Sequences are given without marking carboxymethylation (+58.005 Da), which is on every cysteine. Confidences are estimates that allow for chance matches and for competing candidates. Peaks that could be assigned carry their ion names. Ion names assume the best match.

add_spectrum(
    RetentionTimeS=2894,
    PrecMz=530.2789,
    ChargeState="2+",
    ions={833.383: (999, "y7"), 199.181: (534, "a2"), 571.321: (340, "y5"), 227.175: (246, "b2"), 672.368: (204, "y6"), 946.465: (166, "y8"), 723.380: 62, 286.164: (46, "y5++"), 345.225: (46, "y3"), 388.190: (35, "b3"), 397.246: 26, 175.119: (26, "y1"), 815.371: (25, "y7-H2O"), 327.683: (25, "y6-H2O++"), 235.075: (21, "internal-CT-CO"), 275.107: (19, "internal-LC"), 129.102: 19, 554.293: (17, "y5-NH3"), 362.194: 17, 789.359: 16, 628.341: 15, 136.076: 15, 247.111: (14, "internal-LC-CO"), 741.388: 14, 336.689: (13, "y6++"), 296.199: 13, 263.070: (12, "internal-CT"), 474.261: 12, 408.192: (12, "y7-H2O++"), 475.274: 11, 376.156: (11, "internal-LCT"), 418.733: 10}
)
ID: ILCTPEGIR 0.99
Modified residues: only the fixed ones
Calculated mass: 1058.5430 Da
Precursor neutral mass: 1058.543 Da

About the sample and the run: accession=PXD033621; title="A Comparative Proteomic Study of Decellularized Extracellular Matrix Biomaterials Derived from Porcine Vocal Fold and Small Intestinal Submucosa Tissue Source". The origin of the sample is Sus scrofa. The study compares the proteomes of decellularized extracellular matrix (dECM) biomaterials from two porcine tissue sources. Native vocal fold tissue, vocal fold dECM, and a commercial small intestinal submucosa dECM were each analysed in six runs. Experimental condition: material: vocal fold; treatment: decellularized. Enzyme used for proteolysis: trypsin. What were the spectra measured on? Orbitrap Fusion.